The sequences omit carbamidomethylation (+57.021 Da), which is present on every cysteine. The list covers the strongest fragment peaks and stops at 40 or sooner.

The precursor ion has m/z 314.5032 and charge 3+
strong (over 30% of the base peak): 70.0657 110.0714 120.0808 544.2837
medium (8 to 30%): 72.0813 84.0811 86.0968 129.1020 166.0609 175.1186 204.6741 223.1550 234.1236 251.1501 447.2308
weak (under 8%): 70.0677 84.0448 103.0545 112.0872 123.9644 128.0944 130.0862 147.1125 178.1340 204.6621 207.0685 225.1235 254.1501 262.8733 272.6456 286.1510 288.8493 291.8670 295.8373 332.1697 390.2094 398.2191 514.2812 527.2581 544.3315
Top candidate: FLHPGSQR, fairly confident
Modifications: none | Share of listed intensity explained: 71% | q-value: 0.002 | Precursor neutral mass: 940.488 Da | Order not shown by the fragments: F1-H3, S6-Q7
Assigned peaks: [(120.0808, "immonium F"), (544.2837, "y5"), (110.0714, "immonium H"), (70.0657, "immonium P"), (86.0968, "immonium L/I"), (251.1501, "internal LH"), (447.2308, "y4"), (175.1186, "y1"), (223.1550, "internal LH-CO"), (272.6456, "y5^2"), (112.0872, "immonium R-NH3"), (390.2094, "y3"), (527.2581, "y5-NH3"), (398.2191, "b3"), (332.1697, "y6-H2O^2"), (84.0448, "immonium Q-NH3"), (286.1510, "y2-NH3")]

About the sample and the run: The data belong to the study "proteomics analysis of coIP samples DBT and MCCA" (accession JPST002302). Organism of origin: Mus musculus. Proteolytic enzyme: trypsin. Acquisition: HCD on Q Exactive.